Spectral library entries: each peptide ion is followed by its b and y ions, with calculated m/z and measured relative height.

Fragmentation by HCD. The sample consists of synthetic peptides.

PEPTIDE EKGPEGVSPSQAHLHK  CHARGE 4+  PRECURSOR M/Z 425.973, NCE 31
```
mz: 147.11, int: 20 y1+;
mz: 258.14, int: 2 b2+;
mz: 284.17, int: 27 y2+;
mz: 306.50, int: 20 y8+++;
mz: 315.17, int: 8 b3+;
mz: 335.51, int: 8 y9+++;
mz: 367.21, int: 5 y6++;
mz: 397.26, int: 13 y3+;
mz: 410.72, int: 33 y7++;
mz: 412.22, int: 7 b4+;
mz: 441.22, int: 2 b9++;
mz: 459.25, int: 100 y8++;
mz: 502.77, int: 73 y9++;
mz: 534.31, int: 16 y4+;
mz: 541.26, int: 6 b5+;
mz: 580.81, int: 4 y11++;
mz: 598.28, int: 21 b6+;
mz: 605.35, int: 24 y5+;
mz: 697.35, int: 6 b7+;
mz: 722.37, int: 3 y14++;
mz: 733.41, int: 14 y6+;
mz: 820.44, int: 46 y7+;
mz: 917.50, int: 12 y8+;
mz: 1004.53, int: 4 y9+
```

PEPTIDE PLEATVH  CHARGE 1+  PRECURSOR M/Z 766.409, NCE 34
```
mz: 156.08, int: 100 y1+;
mz: 211.14, int: 33 b2+;
mz: 255.15, int: 54 y2+;
mz: 340.19, int: 87 b3+;
mz: 356.19, int: 33 y3+;
mz: 411.22, int: 78 b4+;
mz: 427.23, int: 44 y4+;
mz: 512.27, int: 87 b5+;
mz: 556.27, int: 27 y5+;
mz: 611.34, int: 49 b6+;
mz: 669.36, int: 6 y6+
```

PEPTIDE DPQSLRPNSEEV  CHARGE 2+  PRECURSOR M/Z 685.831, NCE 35
```
mz: 118.09, int: 42 y1+;
mz: 213.09, int: 55 b2+;
mz: 247.13, int: 12 y2+;
mz: 341.15, int: 39 b3+;
mz: 349.19, int: 3 b6++;
mz: 428.18, int: 42 b4+;
mz: 454.73, int: 5 b8++;
mz: 498.25, int: 10 b9++;
mz: 562.77, int: 9 b10++;
mz: 627.29, int: 3 b11++;
mz: 674.30, int: 22 y6+;
mz: 697.36, int: 47 b6+;
mz: 794.42, int: 4 b7+;
mz: 830.40, int: 35 y7+;
mz: 908.46, int: 9 b8+;
mz: 943.48, int: 36 y8+;
mz: 995.49, int: 12 b9+;
mz: 1030.52, int: 100 y9+;
mz: 1124.53, int: 30 b10+;
mz: 1158.57, int: 34 y10+;
mz: 1253.58, int: 9 b11+
```

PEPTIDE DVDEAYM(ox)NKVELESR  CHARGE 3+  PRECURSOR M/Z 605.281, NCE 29
```
mz: 175.12, int: 4 y1+;
mz: 215.10, int: 31 b2+;
mz: 262.15, int: 21 y2+;
mz: 330.13, int: 10 b3+;
mz: 391.19, int: 8 y3+;
mz: 459.17, int: 3 b4+;
mz: 487.77, int: 3 y8++;
mz: 504.28, int: 12 y4+;
mz: 530.21, int: 1 b5+;
mz: 561.28, int: 12 y9++;
mz: 633.32, int: 24 y5+;
mz: 642.82, int: 28 y10++;
mz: 678.33, int: 35 y11++;
mz: 732.39, int: 23 y6+;
mz: 742.86, int: 22 y12++;
mz: 800.37, int: 100 y13++;
mz: 860.48, int: 7 y7+;
mz: 974.53, int: 15 y8+;
mz: 1121.56, int: 5 y9+;
mz: 1284.63, int: 1 y10+
```

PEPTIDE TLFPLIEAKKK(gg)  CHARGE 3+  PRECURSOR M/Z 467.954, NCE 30
```
mz: 215.14, int: 36 b2+;
mz: 261.16, int: 8 y1+;
mz: 294.70, int: 1 y4++;
mz: 359.22, int: 3 y5++;
mz: 362.21, int: 2 b3+;
mz: 389.25, int: 9 y2+;
mz: 415.76, int: 8 y6++;
mz: 472.30, int: 12 y7++;
mz: 517.35, int: 6 y3+;
mz: 520.83, int: 100 y8++;
mz: 572.34, int: 1 b5+;
mz: 588.38, int: 12 y4+;
mz: 594.36, int: 81 y9++;
mz: 650.90, int: 2 y10++;
mz: 717.43, int: 23 y5+;
mz: 830.51, int: 24 y6+;
mz: 943.59, int: 11 y7+;
mz: 1040.65, int: 2 y8+
```

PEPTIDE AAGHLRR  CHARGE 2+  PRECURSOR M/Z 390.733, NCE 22
```
mz: 143.08, int: 7 b2+;
mz: 175.12, int: 100 y1+;
mz: 200.10, int: 3 b3+;
mz: 291.19, int: 19 y4++;
mz: 319.70, int: 48 y5++;
mz: 331.22, int: 7 y2+;
mz: 337.16, int: 15 b4+;
mz: 355.21, int: 29 y6++;
mz: 444.30, int: 16 y3+;
mz: 450.25, int: 13 b5+;
mz: 606.35, int: 88 b6+;
mz: 638.38, int: 4 y5+
```

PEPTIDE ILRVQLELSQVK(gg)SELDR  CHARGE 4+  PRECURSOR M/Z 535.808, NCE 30
```
mz: 175.12, int: 18 y1+;
mz: 192.14, int: 1 b3++;
mz: 227.18, int: 7 b2+;
mz: 290.15, int: 12 y2+;
mz: 305.71, int: 23 b5++;
mz: 310.16, int: 2 y5++;
mz: 362.25, int: 11 b6++;
mz: 383.28, int: 6 b3+;
mz: 403.23, int: 24 y3+;
mz: 426.77, int: 22 b7++;
mz: 431.22, int: 26 y6++;
mz: 480.76, int: 21 y7++;
mz: 482.34, int: 5 b4+;
mz: 483.31, int: 8 b8++;
mz: 526.83, int: 7 b9++;
mz: 532.27, int: 22 y4+;
mz: 544.79, int: 6 y8++;
mz: 588.30, int: 33 y9++;
mz: 590.86, int: 4 b10++;
mz: 610.40, int: 45 b5+;
mz: 619.30, int: 100 y5+;
mz: 638.68, int: 26 y15+++;
mz: 640.39, int: 3 b11++;
mz: 644.85, int: 25 y10++;
mz: 676.38, int: 30 y16+++;
mz: 709.37, int: 7 y11++;
mz: 723.49, int: 18 b6+;
mz: 765.91, int: 5 y12++;
mz: 852.53, int: 30 b7+;
mz: 861.44, int: 39 y6+;
mz: 960.51, int: 17 y7+;
mz: 965.61, int: 5 b8+;
mz: 1052.65, int: 2 b9+;
mz: 1088.57, int: 3 y8+;
mz: 1175.60, int: 4 y9+;
mz: 1180.70, int: 3 b10+;
mz: 1288.69, int: 1 y10+
```

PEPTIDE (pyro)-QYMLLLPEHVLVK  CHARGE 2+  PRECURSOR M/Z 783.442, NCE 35
```
mz: 147.11, int: 5 y1+;
mz: 246.18, int: 4 y2+;
mz: 359.27, int: 4 y3+;
mz: 406.14, int: 100 b3+;
mz: 411.25, int: 10 y7++;
mz: 458.33, int: 6 y4+;
mz: 467.79, int: 3 y8++;
mz: 519.23, int: 54 b4+;
mz: 595.39, int: 9 y5+;
mz: 632.31, int: 9 b5+;
mz: 724.44, int: 2 y6+;
mz: 821.49, int: 54 y7+;
mz: 934.57, int: 22 y8+;
mz: 1047.66, int: 11 y9+;
mz: 1108.55, int: 1 b9+;
mz: 1160.74, int: 3 y10+;
mz: 1320.70, int: 1 b11+
```

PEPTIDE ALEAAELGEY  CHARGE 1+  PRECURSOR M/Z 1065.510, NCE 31
```
mz: 182.08, int: 9 y1+;
mz: 185.13, int: 45 b2+;
mz: 311.12, int: 4 y2+;
mz: 314.17, int: 100 b3+;
mz: 368.15, int: 6 y3+;
mz: 385.21, int: 82 b4+;
mz: 456.25, int: 68 b5+;
mz: 481.23, int: 9 y4+;
mz: 585.29, int: 61 b6+;
mz: 610.27, int: 3 y5+;
mz: 698.37, int: 7 b7+;
mz: 755.39, int: 8 b8+;
mz: 884.44, int: 2 b9+
```

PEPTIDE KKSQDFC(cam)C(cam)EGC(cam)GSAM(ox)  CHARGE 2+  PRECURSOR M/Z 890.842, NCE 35
```
mz: 166.05, int: 100 y1+;
mz: 237.09, int: 75 y2+;
mz: 257.20, int: 15 b2+;
mz: 324.12, int: 16 y3+;
mz: 344.23, int: 4 b3+;
mz: 381.14, int: 16 y4+;
mz: 472.29, int: 7 b4+;
mz: 541.17, int: 12 y5+;
mz: 587.31, int: 21 b5+;
mz: 592.25, int: 2 b9++;
mz: 598.20, int: 19 y6+;
mz: 620.76, int: 5 b10++;
mz: 700.77, int: 8 b11++;
mz: 727.24, int: 4 y7+;
mz: 729.28, int: 7 b12++;
mz: 734.38, int: 19 b6+;
mz: 772.80, int: 16 b13++;
mz: 808.32, int: 18 b14++;
mz: 887.27, int: 4 y8+;
mz: 894.41, int: 14 b7+;
mz: 1047.30, int: 3 y9+;
mz: 1054.44, int: 8 b8+;
mz: 1183.49, int: 14 b9+;
mz: 1240.51, int: 8 b10+;
mz: 1400.54, int: 4 b11+;
mz: 1457.56, int: 2 b12+;
mz: 1544.59, int: 1 b13+
```

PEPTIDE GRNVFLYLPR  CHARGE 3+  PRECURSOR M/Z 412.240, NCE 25
```
mz: 175.12, int: 7 y1+;
mz: 193.13, int: 1 y3++;
mz: 272.17, int: 33 y2+;
mz: 274.66, int: 6 y4++;
mz: 287.66, int: 4 b5++;
mz: 328.17, int: 8 b3+;
mz: 331.21, int: 3 y5++;
mz: 344.20, int: 2 b6++;
mz: 385.26, int: 31 y3+;
mz: 427.24, int: 38 b4+;
mz: 548.32, int: 100 y4+;
mz: 574.31, int: 54 b5+;
mz: 661.40, int: 41 y5+;
mz: 687.39, int: 22 b6+;
mz: 808.47, int: 2 y6+;
mz: 850.46, int: 7 b7+
```

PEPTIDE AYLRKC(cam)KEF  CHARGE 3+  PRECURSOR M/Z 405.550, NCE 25
```
mz: 166.09, int: 5 y1+;
mz: 235.11, int: 6 b2+;
mz: 434.23, int: 6 y6++;
mz: 460.76, int: 4 b7++;
mz: 490.77, int: 100 y7++;
mz: 525.28, int: 5 b8++;
mz: 572.30, int: 71 y8++
```

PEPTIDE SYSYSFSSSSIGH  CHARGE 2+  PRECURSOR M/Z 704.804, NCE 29
```
mz: 156.08, int: 19 y1+;
mz: 213.10, int: 35 y2+;
mz: 251.10, int: 72 b2+;
mz: 326.18, int: 13 y3+;
mz: 338.13, int: 49 b3+;
mz: 413.21, int: 14 y4+;
mz: 500.25, int: 13 y5+;
mz: 587.28, int: 24 y6+;
mz: 674.31, int: 62 y7+;
mz: 821.38, int: 56 y8+;
mz: 908.41, int: 100 y9+;
mz: 1071.47, int: 40 y10+;
mz: 1158.51, int: 63 y11+
```

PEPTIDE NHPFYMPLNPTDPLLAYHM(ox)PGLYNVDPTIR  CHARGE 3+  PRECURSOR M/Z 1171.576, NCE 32
```
mz: 175.12, int: 10 y1+;
mz: 252.11, int: 83 b2+;
mz: 288.20, int: 2 y2+;
mz: 349.16, int: 4 b3+;
mz: 486.30, int: 100 y4+;
mz: 496.23, int: 9 b4+;
mz: 601.33, int: 4 y5+;
mz: 622.84, int: 2 y11++;
mz: 659.29, int: 12 b5+;
mz: 714.32, int: 5 b12++;
mz: 762.85, int: 3 b13++;
mz: 764.88, int: 3 y13++;
mz: 790.33, int: 23 b6+;
mz: 814.44, int: 4 y7+;
mz: 819.39, int: 3 b14++;
mz: 846.41, int: 5 y14++;
mz: 875.93, int: 2 b15++;
mz: 911.45, int: 2 b16++;
mz: 977.51, int: 7 y8+;
mz: 1000.47, int: 5 b8+;
mz: 1043.54, int: 18 y18++;
mz: 1061.51, int: 5 b18++;
mz: 1090.59, int: 3 y9+;
mz: 1114.51, int: 10 b9+;
mz: 1135.03, int: 4 b19++;
mz: 1147.61, int: 3 y10+;
mz: 1200.11, int: 12 y21++;
mz: 1244.66, int: 46 y11+;
mz: 1257.13, int: 3 y22++;
mz: 1268.61, int: 3 b22++;
mz: 1362.20, int: 15 y24++;
mz: 1391.70, int: 7 y12+;
mz: 1509.25, int: 3 y26++;
mz: 1514.21, int: 3 b26++;
mz: 1528.76, int: 4 y13+;
mz: 1631.31, int: 11 y28++;
mz: 1637.78, int: 2 b14+;
mz: 1691.82, int: 4 y14+
```